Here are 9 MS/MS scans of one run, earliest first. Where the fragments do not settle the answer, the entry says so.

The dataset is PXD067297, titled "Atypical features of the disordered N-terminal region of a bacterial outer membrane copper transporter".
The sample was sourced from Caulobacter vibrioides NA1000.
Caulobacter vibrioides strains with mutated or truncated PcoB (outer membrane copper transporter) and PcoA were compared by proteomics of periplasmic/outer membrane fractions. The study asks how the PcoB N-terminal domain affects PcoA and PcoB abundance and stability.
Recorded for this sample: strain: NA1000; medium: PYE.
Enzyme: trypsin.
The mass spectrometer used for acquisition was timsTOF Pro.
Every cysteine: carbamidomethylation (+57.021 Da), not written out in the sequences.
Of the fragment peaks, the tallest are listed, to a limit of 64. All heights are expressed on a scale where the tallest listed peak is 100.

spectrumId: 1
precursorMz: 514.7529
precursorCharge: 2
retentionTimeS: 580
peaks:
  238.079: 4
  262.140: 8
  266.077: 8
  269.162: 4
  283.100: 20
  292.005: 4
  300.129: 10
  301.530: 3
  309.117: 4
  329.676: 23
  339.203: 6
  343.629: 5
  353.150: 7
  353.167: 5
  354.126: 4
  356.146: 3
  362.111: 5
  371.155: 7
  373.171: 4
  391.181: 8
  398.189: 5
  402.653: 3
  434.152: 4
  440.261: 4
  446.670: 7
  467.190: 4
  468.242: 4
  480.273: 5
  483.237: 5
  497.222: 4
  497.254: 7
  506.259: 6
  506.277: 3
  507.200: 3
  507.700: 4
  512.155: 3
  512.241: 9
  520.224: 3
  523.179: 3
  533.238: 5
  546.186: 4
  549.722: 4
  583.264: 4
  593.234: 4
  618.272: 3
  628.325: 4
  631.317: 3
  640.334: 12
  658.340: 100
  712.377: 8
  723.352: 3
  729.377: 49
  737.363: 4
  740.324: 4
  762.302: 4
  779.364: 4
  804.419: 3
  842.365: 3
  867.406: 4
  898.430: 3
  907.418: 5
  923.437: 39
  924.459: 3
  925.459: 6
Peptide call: NGQAPVAEDK 90%
Fragment ions:
| m/z | ion |
|---|---|
| 262.14 | y2 |
| 283.10 | b3-17 |
| 300.13 | b3 |
| 329.68 | y6^2 |
| 339.20 | internal APVA |
| 373.17 | y3-18 |
| 391.18 | y3 |
| 640.33 | y6-18 |
| 658.34 | y6 |
| 729.38 | y7 |

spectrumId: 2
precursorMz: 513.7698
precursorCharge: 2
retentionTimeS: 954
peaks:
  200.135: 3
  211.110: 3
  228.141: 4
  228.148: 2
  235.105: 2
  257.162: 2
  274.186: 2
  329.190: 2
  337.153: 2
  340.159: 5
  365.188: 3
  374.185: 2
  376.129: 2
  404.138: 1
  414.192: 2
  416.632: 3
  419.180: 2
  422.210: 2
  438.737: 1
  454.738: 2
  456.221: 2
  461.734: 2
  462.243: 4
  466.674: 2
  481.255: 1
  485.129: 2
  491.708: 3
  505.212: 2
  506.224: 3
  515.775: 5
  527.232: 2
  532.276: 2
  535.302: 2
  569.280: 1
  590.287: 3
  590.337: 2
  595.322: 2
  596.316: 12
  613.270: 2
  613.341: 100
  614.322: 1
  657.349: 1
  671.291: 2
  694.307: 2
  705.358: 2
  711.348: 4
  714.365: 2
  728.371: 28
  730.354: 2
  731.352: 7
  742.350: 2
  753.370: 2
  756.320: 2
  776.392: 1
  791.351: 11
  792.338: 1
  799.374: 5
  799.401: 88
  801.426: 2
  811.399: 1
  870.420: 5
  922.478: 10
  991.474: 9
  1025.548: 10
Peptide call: NIADPNQVR 99%
Fragment ions:
| m/z | ion |
|---|---|
| 211.11 | b2-17 |
| 257.16 | y2-17 |
| 274.19 | y2 |
| 340.16 | internal PNQ |
| 414.19 | b4 |
| 596.32 | y5-17 |
| 613.34 | y5 |
| 711.35 | y6-17 |
| 728.37 | y6 |
| 799.40 | y7 |

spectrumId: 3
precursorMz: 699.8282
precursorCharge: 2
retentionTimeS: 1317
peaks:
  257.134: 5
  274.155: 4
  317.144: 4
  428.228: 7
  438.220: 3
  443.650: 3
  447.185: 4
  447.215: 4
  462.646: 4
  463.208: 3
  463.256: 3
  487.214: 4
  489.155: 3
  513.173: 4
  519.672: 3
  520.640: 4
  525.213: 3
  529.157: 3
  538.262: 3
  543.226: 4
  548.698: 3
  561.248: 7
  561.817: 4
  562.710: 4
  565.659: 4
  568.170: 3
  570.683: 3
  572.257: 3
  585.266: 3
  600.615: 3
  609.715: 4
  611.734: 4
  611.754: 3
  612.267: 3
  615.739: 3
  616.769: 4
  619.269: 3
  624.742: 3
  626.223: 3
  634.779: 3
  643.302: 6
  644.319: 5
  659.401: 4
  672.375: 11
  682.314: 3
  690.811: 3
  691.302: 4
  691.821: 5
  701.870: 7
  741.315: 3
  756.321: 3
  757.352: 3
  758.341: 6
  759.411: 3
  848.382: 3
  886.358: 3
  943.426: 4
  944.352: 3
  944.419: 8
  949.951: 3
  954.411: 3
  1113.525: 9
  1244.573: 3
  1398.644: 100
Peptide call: GPMGLGQDGGGEAPR 90%
Fragment ions:
| m/z | ion |
|---|---|
| 438.22 | b5-18 |
| 463.21 | y10-18^2 |
| 690.81 | precursor-18^2 |
| 691.30 | precursor-17^2 |
| 741.32 | y8-17 |
| 756.32 | b8 |
| 758.34 | y8 |
| 943.43 | y10 |
| 1113.53 | y12 |
| 1244.57 | y13 |
| 1398.64 | precursor |

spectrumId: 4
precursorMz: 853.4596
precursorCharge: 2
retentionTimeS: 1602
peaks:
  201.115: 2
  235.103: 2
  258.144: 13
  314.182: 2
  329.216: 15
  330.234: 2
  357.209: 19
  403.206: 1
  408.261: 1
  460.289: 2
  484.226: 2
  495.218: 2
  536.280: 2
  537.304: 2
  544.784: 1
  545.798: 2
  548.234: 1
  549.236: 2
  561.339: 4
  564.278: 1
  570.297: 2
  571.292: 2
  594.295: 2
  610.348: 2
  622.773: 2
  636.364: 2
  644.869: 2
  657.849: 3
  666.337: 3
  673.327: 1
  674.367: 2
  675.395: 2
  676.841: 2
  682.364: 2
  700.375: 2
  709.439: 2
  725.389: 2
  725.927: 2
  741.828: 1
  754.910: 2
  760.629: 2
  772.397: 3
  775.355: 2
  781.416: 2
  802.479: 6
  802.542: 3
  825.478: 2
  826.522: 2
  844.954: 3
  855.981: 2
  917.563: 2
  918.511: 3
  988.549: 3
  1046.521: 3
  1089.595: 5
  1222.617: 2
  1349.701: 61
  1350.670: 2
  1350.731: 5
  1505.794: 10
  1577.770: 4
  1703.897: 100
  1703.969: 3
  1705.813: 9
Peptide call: TVGVPYTADQITNAKK 99%
Fragment ions:
| m/z | ion |
|---|---|
| 258.14 | b3 |
| 314.18 | internal NAK |
| 329.22 | y3-17 |
| 357.21 | b4 |
| 460.29 | y4 |
| 548.23 | internal PYTAD |
| 561.34 | y5 |
| 700.38 | b7-18 |
| 802.48 | y7 |
| 844.95 | precursor-17^2 |
| 988.55 | y9 |
| 1089.60 | y10 |
| 1349.70 | y12 |
| 1505.79 | y14 |

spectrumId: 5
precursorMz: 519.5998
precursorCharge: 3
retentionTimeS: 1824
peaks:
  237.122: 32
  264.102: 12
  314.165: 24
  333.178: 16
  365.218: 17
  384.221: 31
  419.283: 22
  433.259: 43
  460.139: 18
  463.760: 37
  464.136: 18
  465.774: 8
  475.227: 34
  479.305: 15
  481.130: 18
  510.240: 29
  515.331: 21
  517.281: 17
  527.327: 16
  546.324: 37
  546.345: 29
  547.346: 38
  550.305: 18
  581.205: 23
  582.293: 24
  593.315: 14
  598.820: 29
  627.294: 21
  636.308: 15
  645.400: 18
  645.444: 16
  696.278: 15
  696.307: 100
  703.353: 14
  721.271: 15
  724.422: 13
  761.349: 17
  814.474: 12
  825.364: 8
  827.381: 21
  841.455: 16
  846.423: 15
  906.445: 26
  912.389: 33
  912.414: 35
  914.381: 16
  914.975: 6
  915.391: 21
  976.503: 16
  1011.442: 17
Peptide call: HVPVLVSEDM[Oxidation]VGMK 50%; HVPVLVSEDMVGM[Oxidation]K 40%
The peaks do not settle the modification site.
Fragment ions under the best match:
| m/z | ion |
|---|---|
| 433.26 | b4 |
| 517.28 | y5-64 |
| 546.35 | b5 |
| 645.40 | b6 |
| 696.31 | y6 |
| 761.35 | y7-64 |
| 825.36 | y7 |
| 912.39 | y8 |
| 976.50 | b9 |
| 1011.44 | y9 |

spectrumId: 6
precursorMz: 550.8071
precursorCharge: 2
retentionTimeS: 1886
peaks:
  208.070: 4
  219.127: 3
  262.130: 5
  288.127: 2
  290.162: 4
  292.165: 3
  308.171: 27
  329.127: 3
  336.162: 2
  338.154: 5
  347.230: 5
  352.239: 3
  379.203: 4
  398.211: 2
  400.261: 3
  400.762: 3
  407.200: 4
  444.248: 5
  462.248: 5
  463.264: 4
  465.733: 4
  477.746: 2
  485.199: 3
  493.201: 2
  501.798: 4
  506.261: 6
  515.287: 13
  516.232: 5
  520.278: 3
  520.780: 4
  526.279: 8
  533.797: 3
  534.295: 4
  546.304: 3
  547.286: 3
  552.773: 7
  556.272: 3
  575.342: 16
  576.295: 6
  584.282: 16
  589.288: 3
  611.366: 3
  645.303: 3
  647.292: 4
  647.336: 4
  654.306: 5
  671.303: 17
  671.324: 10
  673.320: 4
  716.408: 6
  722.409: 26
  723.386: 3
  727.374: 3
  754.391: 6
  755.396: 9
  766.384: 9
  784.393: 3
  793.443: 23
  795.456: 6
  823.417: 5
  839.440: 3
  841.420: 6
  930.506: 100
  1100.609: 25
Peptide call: AVHAFLDSLK 99%
Fragment ions:
| m/z | ion |
|---|---|
| 290.16 | b3-18 |
| 308.17 | b3 |
| 347.23 | y3 |
| 379.20 | b4 |
| 444.25 | y4-18 |
| 462.25 | y4 |
| 515.29 | y9^2 |
| 526.28 | b5 |
| 575.34 | y5 |
| 722.41 | y6 |
| 754.39 | b7 |
| 793.44 | y7 |
| 823.42 | b8-18 |
| 841.42 | b8 |
| 930.51 | y8 |
| 1100.61 | precursor |

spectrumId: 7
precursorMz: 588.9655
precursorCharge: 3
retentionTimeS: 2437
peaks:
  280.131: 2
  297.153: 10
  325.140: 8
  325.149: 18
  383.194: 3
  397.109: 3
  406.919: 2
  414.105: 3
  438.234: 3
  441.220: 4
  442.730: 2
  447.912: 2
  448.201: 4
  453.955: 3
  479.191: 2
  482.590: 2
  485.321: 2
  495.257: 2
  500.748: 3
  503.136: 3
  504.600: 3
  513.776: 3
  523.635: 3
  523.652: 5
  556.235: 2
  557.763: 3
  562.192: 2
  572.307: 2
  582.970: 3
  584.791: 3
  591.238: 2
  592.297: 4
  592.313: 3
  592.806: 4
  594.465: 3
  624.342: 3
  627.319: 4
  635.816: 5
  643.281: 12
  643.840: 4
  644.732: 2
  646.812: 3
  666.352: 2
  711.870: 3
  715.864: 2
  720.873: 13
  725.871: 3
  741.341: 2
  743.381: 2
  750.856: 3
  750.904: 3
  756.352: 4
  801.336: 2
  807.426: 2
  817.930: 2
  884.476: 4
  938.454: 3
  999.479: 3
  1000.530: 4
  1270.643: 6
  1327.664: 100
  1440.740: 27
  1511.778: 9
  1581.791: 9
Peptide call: [Gln->pyro-Glu]-QAAAIGSALDKLSDEHR 99%
Fragment ions:
| m/z | ion |
|---|---|
| 297.15 | a4 |
| 325.15 | b4 |
| 438.23 | b5 |
| 441.22 | y3 |
| 442.73 | y7^2 |
| 495.26 | b6 |
| 504.60 | y14^3 |
| 582.97 | precursor-18^3 |
| 592.31 | y10^2 |
| 627.32 | y11-17^2 |
| 635.82 | y11^2 |
| 643.28 | y5 |
| 711.87 | y13-18^2 |
| 720.87 | y13^2 |
| 756.35 | y6 |
| 999.48 | y8 |
| 1270.64 | y11 |
| 1327.66 | y12 |
| 1440.74 | y13 |
| 1511.78 | y14 |

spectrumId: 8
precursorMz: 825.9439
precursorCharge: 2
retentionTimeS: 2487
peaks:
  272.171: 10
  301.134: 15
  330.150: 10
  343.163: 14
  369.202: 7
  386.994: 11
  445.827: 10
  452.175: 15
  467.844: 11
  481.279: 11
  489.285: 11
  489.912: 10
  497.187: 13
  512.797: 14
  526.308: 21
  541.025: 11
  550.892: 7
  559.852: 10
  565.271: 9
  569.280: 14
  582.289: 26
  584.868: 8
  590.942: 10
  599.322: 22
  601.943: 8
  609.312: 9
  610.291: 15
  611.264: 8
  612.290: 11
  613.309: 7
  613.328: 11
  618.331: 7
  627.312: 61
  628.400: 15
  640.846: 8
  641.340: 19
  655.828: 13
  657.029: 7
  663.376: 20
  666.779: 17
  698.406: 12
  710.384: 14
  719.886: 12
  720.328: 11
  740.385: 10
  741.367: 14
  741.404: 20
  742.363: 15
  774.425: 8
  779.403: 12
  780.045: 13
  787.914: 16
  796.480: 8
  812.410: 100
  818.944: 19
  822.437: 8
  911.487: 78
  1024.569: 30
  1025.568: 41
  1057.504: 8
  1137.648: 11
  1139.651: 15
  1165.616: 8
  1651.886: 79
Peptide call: DVNANLLVAGAFGHPR 90%
Fragment ions:
| m/z | ion |
|---|---|
| 272.17 | y2 |
| 512.80 | y10^2 |
| 610.29 | b6-17 |
| 613.33 | y5 |
| 627.31 | b6 |
| 710.38 | y14-17^2 |
| 740.39 | b7 |
| 741.37 | y7 |
| 812.41 | y8 |
| 822.44 | b8-17 |
| 911.49 | y9 |
| 1024.57 | y10 |
| 1137.65 | y11 |

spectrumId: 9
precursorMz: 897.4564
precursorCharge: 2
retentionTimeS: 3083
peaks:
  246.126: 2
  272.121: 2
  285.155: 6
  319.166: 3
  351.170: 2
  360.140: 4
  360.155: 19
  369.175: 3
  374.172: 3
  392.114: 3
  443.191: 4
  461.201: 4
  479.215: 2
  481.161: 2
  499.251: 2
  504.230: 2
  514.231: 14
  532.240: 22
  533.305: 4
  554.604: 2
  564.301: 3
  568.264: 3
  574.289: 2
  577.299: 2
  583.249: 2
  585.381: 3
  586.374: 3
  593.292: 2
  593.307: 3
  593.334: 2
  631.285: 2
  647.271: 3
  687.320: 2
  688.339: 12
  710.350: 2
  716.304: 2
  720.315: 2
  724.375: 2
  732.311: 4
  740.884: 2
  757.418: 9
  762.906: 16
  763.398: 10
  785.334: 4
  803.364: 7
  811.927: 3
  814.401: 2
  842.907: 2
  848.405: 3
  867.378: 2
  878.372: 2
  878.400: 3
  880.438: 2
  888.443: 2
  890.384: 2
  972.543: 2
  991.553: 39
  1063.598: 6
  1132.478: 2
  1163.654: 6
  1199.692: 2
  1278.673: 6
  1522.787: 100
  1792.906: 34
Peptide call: RDPAQRSEPAVDTVPR 60%
Fragment ions:
| m/z | ion |
|---|---|
| 724.38 | b6 |
| 757.42 | y7 |
| 888.44 | precursor-18^2 |
| 1522.79 | b14 |